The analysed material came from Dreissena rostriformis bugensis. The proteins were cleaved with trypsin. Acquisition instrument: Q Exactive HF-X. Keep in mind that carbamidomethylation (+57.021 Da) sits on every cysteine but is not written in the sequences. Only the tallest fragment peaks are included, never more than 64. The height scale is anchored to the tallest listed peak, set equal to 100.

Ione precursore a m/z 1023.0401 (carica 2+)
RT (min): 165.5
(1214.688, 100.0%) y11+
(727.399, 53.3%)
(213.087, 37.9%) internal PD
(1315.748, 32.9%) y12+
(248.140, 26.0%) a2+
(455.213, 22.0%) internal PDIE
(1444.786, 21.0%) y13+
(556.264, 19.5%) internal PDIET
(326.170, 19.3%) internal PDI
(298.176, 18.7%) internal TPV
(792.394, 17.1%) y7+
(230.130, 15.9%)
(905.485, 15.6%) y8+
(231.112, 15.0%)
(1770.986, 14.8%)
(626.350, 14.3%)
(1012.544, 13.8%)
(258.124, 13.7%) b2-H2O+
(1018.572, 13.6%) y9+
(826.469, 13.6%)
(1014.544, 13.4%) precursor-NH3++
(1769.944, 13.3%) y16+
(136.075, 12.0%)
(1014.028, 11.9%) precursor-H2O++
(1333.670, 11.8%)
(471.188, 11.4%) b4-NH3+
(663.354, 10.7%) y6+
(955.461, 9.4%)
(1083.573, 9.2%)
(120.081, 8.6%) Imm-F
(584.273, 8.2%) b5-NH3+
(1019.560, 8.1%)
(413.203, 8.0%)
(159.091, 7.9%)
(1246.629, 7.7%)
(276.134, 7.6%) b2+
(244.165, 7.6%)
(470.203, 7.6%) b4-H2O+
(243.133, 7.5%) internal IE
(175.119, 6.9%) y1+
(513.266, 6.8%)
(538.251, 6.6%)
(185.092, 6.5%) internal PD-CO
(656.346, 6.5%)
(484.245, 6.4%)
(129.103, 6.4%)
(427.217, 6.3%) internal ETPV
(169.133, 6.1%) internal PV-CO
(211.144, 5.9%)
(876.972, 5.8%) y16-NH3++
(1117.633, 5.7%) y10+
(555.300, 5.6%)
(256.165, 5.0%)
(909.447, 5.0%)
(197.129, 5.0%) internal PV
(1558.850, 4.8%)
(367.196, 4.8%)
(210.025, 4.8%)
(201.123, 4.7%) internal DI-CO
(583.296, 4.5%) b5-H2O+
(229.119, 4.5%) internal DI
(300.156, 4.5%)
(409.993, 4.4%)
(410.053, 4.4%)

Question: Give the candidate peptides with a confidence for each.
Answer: QFPDIETPVLIEAAQFAR (prob. 99%)

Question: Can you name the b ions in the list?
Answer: b2.

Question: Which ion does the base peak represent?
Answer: The ion observed at m/z 1214.688 is y11+. It represents the last 11 residues (PVLIEAAQFAR), charge 1+.

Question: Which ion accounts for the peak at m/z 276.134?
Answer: That's b2+ at m/z 276.134, in other words the first 2 residues (QF), charge 1+.